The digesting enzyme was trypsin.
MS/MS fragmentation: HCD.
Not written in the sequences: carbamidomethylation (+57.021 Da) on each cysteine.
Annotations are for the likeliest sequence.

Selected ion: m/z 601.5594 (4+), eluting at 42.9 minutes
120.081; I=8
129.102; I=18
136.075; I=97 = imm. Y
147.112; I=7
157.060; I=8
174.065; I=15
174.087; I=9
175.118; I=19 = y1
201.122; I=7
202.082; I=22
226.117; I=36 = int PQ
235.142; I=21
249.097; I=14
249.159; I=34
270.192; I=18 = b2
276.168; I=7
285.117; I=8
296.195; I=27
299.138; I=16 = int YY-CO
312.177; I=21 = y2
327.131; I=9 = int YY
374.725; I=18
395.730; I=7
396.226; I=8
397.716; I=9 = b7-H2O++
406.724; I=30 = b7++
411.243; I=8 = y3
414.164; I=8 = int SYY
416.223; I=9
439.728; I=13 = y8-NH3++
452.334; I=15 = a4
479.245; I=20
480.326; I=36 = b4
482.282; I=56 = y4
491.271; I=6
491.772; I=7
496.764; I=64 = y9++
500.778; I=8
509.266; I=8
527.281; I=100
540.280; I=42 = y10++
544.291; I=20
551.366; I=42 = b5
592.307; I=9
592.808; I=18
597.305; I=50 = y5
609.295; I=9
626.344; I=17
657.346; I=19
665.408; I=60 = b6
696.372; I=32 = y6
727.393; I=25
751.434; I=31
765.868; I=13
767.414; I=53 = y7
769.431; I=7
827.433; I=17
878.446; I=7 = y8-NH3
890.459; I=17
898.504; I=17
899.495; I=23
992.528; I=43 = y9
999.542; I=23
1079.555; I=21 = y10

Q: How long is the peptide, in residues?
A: The peptide has 21 residues.

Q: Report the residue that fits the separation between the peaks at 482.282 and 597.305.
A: gap=115.023; residue=aspartate (D); residue mass=115.027

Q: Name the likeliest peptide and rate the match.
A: RLPLANM[Oxidation]SYYVSPQAVDAVHR
Reliability: firm, 99%
Could also be: none in contention